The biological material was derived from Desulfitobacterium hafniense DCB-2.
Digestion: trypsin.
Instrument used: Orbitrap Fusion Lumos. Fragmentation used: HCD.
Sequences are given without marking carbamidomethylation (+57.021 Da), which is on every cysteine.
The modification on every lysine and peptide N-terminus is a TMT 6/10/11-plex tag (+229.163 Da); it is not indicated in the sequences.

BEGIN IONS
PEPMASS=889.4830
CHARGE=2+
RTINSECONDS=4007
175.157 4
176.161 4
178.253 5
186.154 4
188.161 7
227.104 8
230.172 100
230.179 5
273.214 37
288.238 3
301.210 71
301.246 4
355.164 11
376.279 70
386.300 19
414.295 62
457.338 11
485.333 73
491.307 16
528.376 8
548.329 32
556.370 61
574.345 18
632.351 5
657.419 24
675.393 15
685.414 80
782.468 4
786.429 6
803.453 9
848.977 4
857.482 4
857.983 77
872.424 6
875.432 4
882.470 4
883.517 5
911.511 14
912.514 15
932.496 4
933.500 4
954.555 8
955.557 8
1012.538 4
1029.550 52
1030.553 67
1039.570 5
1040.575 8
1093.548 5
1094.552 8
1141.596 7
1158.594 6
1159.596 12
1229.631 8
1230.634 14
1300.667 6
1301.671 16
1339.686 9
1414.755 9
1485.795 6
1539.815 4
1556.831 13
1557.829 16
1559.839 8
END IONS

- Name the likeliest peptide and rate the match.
  ALAAEPEQTM[Oxidation]DK
Probability correct: 99%
Alternative assignments: nothing close

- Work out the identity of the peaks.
  internal EP (227.104), intact tag (230.172), a1 (273.214), b1 (301.210), internal PEQ (355.164), y1 (376.279), a2 (386.300), b2 (414.295), a3 (457.338), b3 (485.333), y2 (491.307), a4 (528.376), b4 (556.370), y3-CH4SO (574.345), a5 (657.419), y4-CH4SO (675.393), b5 (685.414), b6 (782.468), y5-CH4SO (803.453), parent-CH4SO++ (857.482), a7 (883.517), b7 (911.511), b7 13C (912.514), y6-CH4SO (932.496), y7-CH4SO (1029.550), y7-CH4SO 13C (1030.553), b8 (1039.570), y7 (1093.548), y8-CH4SO (1158.594), y9-CH4SO (1229.631), y10-CH4SO (1300.667)